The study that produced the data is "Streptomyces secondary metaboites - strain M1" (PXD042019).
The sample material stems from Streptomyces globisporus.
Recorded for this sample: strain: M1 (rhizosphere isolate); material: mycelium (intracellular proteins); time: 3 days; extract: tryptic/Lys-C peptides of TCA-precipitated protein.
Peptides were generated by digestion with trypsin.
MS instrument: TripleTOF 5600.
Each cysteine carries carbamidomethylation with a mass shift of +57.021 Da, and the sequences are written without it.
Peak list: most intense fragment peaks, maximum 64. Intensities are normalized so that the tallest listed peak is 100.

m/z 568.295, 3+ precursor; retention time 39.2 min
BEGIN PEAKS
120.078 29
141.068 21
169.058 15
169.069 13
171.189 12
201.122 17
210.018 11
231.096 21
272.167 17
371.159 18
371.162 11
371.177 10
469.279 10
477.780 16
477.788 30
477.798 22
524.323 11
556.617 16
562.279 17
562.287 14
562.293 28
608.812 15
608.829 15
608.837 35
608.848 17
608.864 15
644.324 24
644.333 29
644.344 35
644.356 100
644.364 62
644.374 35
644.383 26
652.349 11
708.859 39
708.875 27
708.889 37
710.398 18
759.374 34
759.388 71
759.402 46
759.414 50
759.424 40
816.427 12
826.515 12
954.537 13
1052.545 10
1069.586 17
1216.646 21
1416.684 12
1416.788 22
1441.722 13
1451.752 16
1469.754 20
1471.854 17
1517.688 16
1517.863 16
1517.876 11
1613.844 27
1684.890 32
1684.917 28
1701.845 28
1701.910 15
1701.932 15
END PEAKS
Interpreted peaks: 120.078 immonium F; 169.058 b2-17; 272.167 y2; 469.279 y7-17(2+); 477.788 y7(2+); 524.323 y4-17; 562.287 precursor-18(3+); 608.829 y9(2+); 644.356 y10(2+); 708.875 y11(2+); 710.398 y5-17; 759.402 y12(2+); 816.427 y13(2+); 826.515 y6; 1052.545 y8-17; 1069.586 y8; 1216.646 y9; 1613.844 y13-18
Top candidate: ANTEAFDQVWLRPR, probability 0.99
Formula: C76H115N23O22
Calculated mass: 1701.8587 Da
Matched intensity: 29%
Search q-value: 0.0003
Order taken from the database: V9-R12, P13-R14